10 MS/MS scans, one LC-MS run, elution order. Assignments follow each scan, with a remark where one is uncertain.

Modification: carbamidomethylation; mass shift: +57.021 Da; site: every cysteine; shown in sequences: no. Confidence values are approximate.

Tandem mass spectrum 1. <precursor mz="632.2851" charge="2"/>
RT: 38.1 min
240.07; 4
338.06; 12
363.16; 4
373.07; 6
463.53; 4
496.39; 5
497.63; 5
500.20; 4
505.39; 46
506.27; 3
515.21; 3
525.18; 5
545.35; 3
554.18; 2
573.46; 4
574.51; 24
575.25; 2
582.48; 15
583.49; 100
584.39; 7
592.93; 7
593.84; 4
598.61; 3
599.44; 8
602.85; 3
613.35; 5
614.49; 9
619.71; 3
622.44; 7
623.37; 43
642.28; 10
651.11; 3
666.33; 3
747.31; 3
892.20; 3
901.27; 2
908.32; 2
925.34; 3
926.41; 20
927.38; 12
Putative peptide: VGT(ph)PTDIHSEK (firm)
PTMs: phosphorylation on T3; Matched intensity: 64%; Order taken from the database: V1-G2, P4-D6, S9-K11
Annotation: b3-H3PO4+ at 240.07 | b3+ at 338.06 | y3+ at 363.16 | y4+ at 500.20 | y9-H3PO4++ at 505.39 | y9++ at 554.18 | prec-H3PO4++ at 583.49 | y5+ at 613.35 | prec-H2O++ at 623.37 | b6+ at 651.11 | b7-H3PO4+ at 666.33 | b8+ at 901.27 | y8-H2O+ at 908.32 | y8+ at 926.41 | y8+ isotope at 927.38

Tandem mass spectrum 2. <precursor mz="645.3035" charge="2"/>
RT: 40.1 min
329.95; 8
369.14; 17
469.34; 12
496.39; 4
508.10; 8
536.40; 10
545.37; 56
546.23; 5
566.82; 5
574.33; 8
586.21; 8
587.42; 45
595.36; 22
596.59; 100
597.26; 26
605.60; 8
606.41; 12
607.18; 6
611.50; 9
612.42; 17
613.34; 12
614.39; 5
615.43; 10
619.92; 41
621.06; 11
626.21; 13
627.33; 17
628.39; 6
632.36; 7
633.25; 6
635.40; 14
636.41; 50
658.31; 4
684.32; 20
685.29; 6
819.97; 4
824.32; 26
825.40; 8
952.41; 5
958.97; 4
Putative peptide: TVHTS(ph)PGGGLGAR (fair); alternatively TVHT(ph)SPGGGLGAR (speculative)
Annotation (first sequence): y11-H3PO4++ at 496.39 | y11-H2O++ at 536.40 | y11++ at 545.37 | y7+ at 587.42 | prec-H3PO4++ at 596.59 | b6-H3PO4+ at 605.60 | b5+ at 606.41 | prec-H2O++ at 636.41 | y8+ at 684.32 | y10+ at 952.41

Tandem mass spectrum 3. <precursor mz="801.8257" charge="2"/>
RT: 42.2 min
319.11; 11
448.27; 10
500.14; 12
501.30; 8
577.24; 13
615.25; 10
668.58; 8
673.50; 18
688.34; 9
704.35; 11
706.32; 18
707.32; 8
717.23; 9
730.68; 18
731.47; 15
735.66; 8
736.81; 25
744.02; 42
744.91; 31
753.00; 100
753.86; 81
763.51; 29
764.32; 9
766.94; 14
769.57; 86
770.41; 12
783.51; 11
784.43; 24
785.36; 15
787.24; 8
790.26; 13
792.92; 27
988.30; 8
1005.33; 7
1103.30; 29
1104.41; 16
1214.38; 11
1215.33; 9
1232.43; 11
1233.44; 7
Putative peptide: AADLEDT(ph)TEEETAK (fair); alternatively AADLEDTT(ph)EEETAK (speculative)
Annotation (first sequence): y3+ at 319.11 | y4+ at 448.27 | b5+ at 500.14 | y5+ at 577.24 | b6+ at 615.25 | y11++ at 673.50 | y6-H2O+ at 688.34 | y6+ at 706.32 | y6+ isotope at 707.32 | y12++ at 730.68 | prec-H3PO4++ at 753.00 | y7-NH3+ at 790.26 | prec-H2O++ at 792.92 | y8+ at 988.30 | y9-H3PO4+ at 1005.33 | y9+ at 1103.30 | y9+ isotope at 1104.41 | y10-H2O+ at 1214.38 | y10-H2O+ isotope at 1215.33 | y10+ at 1232.43 | y10+ isotope at 1233.44

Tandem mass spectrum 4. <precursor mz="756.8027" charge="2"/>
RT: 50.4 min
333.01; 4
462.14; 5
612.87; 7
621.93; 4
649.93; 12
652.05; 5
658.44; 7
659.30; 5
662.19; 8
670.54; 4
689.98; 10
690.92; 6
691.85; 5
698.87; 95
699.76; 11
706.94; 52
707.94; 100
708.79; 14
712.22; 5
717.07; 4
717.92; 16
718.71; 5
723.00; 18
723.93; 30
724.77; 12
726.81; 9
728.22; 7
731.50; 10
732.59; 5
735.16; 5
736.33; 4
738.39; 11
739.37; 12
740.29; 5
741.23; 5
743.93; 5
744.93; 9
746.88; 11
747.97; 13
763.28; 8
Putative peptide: TAS(ph)GSS(ph)VTSLEGTR (speculative); alternatively TASGS(ph)S(ph)VTSLEGTR (speculative); alternatively TAS(ph)GS(ph)SVTSLEGTR (speculative); alternatively TAS(ph)GSSVTS(ph)LEGTR (speculative)
Annotation (first sequence): y3+ at 333.01 | y4+ at 462.14 | b7-H3PO4+ at 652.05 | y6+ at 662.19 | prec-H3PO4++ at 707.94 | prec-H2O++ at 747.97 | y7+ at 763.28

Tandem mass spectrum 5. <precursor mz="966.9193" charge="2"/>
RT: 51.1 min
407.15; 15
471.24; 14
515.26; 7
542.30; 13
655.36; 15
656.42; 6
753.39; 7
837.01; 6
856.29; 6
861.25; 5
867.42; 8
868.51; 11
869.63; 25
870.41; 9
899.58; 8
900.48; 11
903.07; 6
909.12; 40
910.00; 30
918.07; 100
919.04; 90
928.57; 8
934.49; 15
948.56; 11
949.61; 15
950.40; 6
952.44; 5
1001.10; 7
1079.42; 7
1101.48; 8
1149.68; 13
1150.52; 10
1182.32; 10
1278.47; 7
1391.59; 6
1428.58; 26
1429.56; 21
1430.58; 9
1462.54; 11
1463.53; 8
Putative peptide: HS(ph)SLPTESDEDIAPAQR (tentative); alternatively HSS(ph)LPTESDEDIAPAQR (speculative)
Annotation (first sequence): b4-H3PO4+ at 407.15 | y4+ at 471.24 | y5+ at 542.30 | y6+ at 655.36 | y6+ isotope at 656.42 | y7-NH3+ at 753.39 | y8+ at 899.58 | prec-H3PO4++ at 918.07 | y10+ at 1101.48 | b11+ at 1278.47 | b12+ at 1391.59 | y13+ at 1428.58 | y13+ isotope at 1429.56 | b13+ at 1462.54 | b13+ isotope at 1463.53

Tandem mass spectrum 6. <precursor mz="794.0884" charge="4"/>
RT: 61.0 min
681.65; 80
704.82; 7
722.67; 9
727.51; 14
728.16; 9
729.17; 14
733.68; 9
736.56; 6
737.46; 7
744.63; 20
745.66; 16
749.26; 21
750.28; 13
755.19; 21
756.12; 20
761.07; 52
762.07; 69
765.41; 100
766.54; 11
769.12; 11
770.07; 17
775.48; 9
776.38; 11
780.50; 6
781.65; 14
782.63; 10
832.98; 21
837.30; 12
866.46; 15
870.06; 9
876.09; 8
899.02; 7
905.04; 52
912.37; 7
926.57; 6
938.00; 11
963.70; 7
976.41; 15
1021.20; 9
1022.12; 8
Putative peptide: CSDVSELSSS(ph)PPGPYHQEPYMSKPEER (tentative); alternatively CS(ph)DVSELSSSPPGPYHQEPYMSKPEER (speculative); alternatively CSDVS(ph)ELSSSPPGPYHQEPYMSKPEER (speculative); alternatively CSDVSELSS(ph)SPPGPYHQEPYMSKPEER (speculative)
Annotation (first sequence): y17+++ at 681.65 | y23+++ at 905.04

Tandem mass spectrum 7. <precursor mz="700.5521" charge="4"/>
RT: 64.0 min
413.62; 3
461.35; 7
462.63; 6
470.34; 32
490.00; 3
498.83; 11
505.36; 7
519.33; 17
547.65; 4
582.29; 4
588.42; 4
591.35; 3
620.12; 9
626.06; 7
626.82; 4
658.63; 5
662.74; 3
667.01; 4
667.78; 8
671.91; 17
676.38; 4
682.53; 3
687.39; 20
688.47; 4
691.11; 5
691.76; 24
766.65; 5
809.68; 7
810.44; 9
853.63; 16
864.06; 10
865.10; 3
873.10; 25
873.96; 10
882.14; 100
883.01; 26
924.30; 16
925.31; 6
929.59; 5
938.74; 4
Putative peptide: RSAS(ph)PDDDLGSSNWEAADLGNEERK (fair); alternatively RS(ph)ASPDDDLGSSNWEAADLGNEERK (speculative)
Annotation (first sequence): b8-H3PO4++ at 413.62 | b9-H3PO4++ at 470.34 | b10-H3PO4++ at 498.83 | b9++ at 519.33 | b13++ at 691.76 | y13++ at 766.65 | y15++ at 853.63 | y16-H2O++ at 873.10 | y16++ at 882.14 | b8+ at 924.30 | b8+ isotope at 925.31 | y17++ at 938.74

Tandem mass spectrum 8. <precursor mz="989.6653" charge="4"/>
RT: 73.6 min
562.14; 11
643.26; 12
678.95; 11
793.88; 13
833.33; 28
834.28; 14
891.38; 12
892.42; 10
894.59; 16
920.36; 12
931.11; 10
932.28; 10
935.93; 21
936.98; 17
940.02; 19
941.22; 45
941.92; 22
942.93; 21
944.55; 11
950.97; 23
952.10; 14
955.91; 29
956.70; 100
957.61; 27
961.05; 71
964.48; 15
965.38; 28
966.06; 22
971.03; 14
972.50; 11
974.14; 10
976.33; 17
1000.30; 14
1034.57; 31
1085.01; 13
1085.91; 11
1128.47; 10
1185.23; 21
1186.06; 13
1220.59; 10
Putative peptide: APS(ph)PEPPTEEVAAETNSTPDDLEAQDALS(ph)PETTEEK (tentative); alternatively APS(ph)PEPPTEEVAAETNST(ph)PDDLEAQDALSPETTEEK (speculative)
Annotation (first sequence): b5+ at 562.14 | y7+ at 833.33 | y7+ isotope at 834.28 | b18-H2O++ at 935.93 | b19-H3PO4++ at 944.55 | prec-H3PO4++++ at 965.38 | y8+ at 1000.30 | y18++ at 1034.57 | y19++ at 1085.01 | y20++ at 1128.47 | b23-H2O++ at 1220.59

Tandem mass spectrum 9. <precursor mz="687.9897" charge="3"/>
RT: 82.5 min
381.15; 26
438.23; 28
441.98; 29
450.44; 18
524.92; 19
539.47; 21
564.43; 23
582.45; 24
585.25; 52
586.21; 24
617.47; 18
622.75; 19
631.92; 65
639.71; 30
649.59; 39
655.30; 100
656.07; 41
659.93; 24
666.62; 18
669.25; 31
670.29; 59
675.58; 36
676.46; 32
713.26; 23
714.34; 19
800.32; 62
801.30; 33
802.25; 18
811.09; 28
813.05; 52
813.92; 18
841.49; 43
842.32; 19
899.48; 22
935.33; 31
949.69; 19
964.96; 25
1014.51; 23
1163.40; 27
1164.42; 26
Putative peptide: LGGDVS(ph)PTQIDVSQFGSFK (good); alternatively LGGDVSPT(ph)QIDVSQFGSFK (speculative)
PTMs: phosphorylation on S6; Matched intensity: 61%; Order taken from the database: L1-V5, S6-Q9, S17-K19
Annotation (first sequence): y3+ at 381.15 | y4+ at 438.23 | y8++ at 450.44 | b10++ at 524.92 | y10++ at 564.43 | b11++ at 582.45 | y5+ at 585.25 | y5+ isotope at 586.21 | b12-H2O++ at 622.75 | b12++ at 631.92 | prec-H3PO4+++ at 655.30 | b13++ at 675.58 | y6+ at 713.26 | y7+ at 800.32 | y7+ isotope at 801.30 | y14++ at 811.09 | b15++ at 813.05 | b16++ at 841.49 | y8+ at 899.48 | b9+ at 935.33 | y9+ at 1014.51 | b11+ at 1163.40

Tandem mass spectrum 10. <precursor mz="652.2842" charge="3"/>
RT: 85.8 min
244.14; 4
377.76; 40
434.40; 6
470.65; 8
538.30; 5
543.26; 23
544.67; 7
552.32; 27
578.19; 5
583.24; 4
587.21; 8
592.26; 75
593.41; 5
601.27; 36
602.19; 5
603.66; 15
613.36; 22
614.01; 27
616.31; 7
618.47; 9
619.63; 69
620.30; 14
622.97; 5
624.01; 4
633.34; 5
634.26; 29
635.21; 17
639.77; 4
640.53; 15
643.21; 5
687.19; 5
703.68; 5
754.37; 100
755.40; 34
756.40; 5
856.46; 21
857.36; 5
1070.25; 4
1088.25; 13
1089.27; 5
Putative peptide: S(ph)GSAS(ph)PAPGDTLPWNLPK (tentative); alternatively SGS(ph)AS(ph)PAPGDTLPWNLPK (tentative); alternatively S(ph)GS(ph)ASPAPGDTLPWNLPK (speculative)
Annotation (first sequence): y2+ at 244.14 | y6++ at 377.76 | y7++ at 434.40 | b11++ at 544.67 | b12-H3PO4++ at 552.32 | b12-H2O++ at 592.26 | b12++ at 601.27 | b7-H3PO4+ at 620.30 | b13-H2O++ or y5-NH3+ at 640.53 | y13++ at 703.68 | y6+ at 754.37 | y6+ isotope at 755.40 | b16++ at 856.46 | b11-H2O+ at 1070.25 | b11+ at 1088.25 | b11+ isotope at 1089.27

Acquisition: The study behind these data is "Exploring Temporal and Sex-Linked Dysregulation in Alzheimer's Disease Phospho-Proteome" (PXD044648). The biological source of the sample is Mus musculus. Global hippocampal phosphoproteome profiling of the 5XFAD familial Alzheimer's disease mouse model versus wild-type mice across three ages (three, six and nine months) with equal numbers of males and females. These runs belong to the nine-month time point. Conditions of this sample: material: hippocampus; time: 9 months of age; extract: TiO2-enriched phosphopeptides. Peptides were produced with trypsin as the protease. Instrument: LTQ Orbitrap Elite (fragmentation by CID). Fragment masses are of low resolution, good to about 0.5 m/z.